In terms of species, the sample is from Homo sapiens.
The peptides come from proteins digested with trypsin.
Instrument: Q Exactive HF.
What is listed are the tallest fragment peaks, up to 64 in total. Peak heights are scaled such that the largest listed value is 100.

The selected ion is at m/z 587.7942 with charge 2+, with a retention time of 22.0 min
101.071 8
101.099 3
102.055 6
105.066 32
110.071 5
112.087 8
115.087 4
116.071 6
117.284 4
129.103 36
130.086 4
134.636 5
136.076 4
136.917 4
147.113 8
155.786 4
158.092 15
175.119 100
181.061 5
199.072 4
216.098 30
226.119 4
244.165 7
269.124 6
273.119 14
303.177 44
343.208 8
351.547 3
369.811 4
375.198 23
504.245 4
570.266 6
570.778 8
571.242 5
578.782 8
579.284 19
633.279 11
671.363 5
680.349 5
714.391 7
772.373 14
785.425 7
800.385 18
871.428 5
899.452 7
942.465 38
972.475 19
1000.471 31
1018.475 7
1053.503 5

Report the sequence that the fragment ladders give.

The precursor at m/z 587.7942, charge 2+, has a neutral mass of 1173.574 Da.

From the C-terminus, the y series, with water plus one proton (19.018) as its origin:
y1 175.119: +156.101 = R
y3 375.198: +200.079 = a mass that would fit A + E
y4 504.245: +129.047 = E
y5 633.279: +129.034 = E
Subtracting the last y ion from MH+: 541.30 = an unread stretch

Stepping through the b ions from the N-terminus, beginning from a proton (1.007):
b2 216.098: +215.091 = a mass that would fit N + T, or Q + S
b3 273.119: +57.021 = G
b(n) 800.385: +527.266 = an unread stretch
b(n) 871.428: +71.043 = A
b(n) 1000.471: +129.043 = E
The last b ion falls 156.10 short of MH+ minus water, which corresponds to R

Given the precursor mass, the b ion at 273.119 and the y ion at 633.279 break bonds that are 269.19 apart: a mass that would fit L/I + R

What the steps support is {215.091}G{269.19}EEAER; they leave the rest open.

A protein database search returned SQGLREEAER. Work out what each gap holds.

- SQ: calculated 215.091, observed 215.091
- LR: calculated 269.185, observed 269.19
Its calculated mass is 1173.574 Da, and the precursor gives 1173.574.

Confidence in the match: confident
Labelled peaks: {"immonium Q": 101.07, "immonium E": 102.06, "immonium R-NH3": 112.09, "y1-NH3": 158.09, "y1": 175.12, "b2-NH3": 199.07, "b2": 216.10, "b3": 273.12, "y3": 375.20, "y4": 504.25, "precursor-H2O++": 578.78, "precursor-NH3++": 579.28, "y5": 633.28, "b7": 800.39, "b8": 871.43, "y8-NH3": 942.47, "a9": 972.48, "b9": 1000.47}